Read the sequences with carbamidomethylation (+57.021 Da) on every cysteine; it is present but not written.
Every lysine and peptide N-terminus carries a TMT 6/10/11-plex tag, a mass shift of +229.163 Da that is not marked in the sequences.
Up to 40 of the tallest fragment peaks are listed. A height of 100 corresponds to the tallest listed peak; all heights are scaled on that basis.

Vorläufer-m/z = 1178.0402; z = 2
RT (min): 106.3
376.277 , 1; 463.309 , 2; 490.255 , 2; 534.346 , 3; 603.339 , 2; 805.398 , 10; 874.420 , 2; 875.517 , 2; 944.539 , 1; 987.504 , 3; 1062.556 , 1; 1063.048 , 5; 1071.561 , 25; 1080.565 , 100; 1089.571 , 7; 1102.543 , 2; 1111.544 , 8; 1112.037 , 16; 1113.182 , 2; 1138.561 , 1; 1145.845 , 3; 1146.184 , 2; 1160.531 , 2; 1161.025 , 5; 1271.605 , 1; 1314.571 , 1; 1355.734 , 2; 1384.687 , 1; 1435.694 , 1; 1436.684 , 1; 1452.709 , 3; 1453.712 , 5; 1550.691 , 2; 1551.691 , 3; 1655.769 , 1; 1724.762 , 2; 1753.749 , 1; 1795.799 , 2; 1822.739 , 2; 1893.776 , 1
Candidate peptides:
  EMLSDS(ph)LNNS(ph)NNIASK (prob. 0.90)
Modified residues: phosphorylation on S6 and phosphorylation on S10
Molecular formula: C85[13C]8H159N23[15N]2O39P2S
Mass error: +1.1 ppm
Explained intensity: 17%
Backbone bonds with an ion: 7 of 15
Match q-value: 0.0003
From protein: Eukaryotic translation initiation factor 3 subunit C (PF3D7_1206200, Q8I5Y3)
Protein positions: 555-570
Taxon: Plasmodium falciparum
Neutral mass: 2354.066 Da
Explained peaks: y1+ 376.277, y2+ 463.309, b2+ 490.255, y3+ 534.346, b3+ 603.339, b5+ 805.398, b6-H3PO4+ 874.420, y6+ 875.517, y7-H3PO4+ 944.539, b7-H3PO4+ 987.504, y11-H3PO4+ 1452.709, y11-H3PO4+ isotope 1453.712, y11+ 1550.691, y11+ isotope 1551.691

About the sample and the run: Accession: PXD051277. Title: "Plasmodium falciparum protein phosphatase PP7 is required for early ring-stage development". Sampled organism(s): Plasmodium falciparum 3D7. Sample details: strain: 3D7 DiCre PP7-HA:loxP; material: schizonts (saponin-lysed parasite pellet); medium: RPMI 1640 with Albumax II in human erythrocytes; extract: SMOAC phosphopeptide enrichment, basic reversed-phase fractionation; tmt channels: vehicle (DMSO) vs rapamycin-induced PP7 disruption, 5 each; fraction: fraction 4. Digestion of the proteins employed trypsin. Spectra were acquired by CID fragmentation; the instrument was Orbitrap Eclipse.